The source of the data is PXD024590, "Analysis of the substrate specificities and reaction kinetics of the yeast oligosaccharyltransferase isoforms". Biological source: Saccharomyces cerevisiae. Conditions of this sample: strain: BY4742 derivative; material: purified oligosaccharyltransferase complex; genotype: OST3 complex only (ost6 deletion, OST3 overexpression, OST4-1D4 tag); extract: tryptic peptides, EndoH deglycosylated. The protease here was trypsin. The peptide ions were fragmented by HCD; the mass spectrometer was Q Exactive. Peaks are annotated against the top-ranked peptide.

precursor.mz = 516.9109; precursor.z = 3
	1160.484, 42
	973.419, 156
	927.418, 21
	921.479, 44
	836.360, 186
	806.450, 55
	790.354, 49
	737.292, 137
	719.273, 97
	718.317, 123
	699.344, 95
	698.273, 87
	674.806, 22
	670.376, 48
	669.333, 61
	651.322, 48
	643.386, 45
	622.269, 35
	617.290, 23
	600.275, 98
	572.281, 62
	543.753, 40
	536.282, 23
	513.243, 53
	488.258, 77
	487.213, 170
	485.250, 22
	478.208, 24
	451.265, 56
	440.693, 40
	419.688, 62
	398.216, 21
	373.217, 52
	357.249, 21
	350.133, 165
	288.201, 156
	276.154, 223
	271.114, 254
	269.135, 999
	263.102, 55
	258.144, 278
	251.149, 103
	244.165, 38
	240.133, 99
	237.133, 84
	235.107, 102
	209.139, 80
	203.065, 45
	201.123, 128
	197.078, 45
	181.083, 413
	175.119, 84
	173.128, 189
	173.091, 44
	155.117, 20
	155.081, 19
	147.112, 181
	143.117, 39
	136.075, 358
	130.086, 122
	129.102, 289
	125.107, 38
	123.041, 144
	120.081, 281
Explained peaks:
147.112: y1
276.154: y2
478.208: y4
622.269: y6
737.292: y7
836.360: y8
973.419: y9
487.213: y9 2+
543.753: y10 2+
617.290: y11 2+
674.806: y12 2+
718.317: y13 2+
201.123: b2
129.102: y1-H2O
130.086: y1-NH3
258.144: y2-H2O
173.128: a2
350.133: internal SDF
398.216: internal FLH
513.243: internal DFLH
120.081: imm F
Leading candidate: LSDFLHVS(fo)SGSDEK [0.80]; alternatively LSDFLHVSS(fo)GSDEK [0.05]
From protein: Dolichyl-diphosphooligosaccharide--protein glycosyltransferase subunit 1 (OST1, P41543)
Precursor neutral mass: 1547.711 Da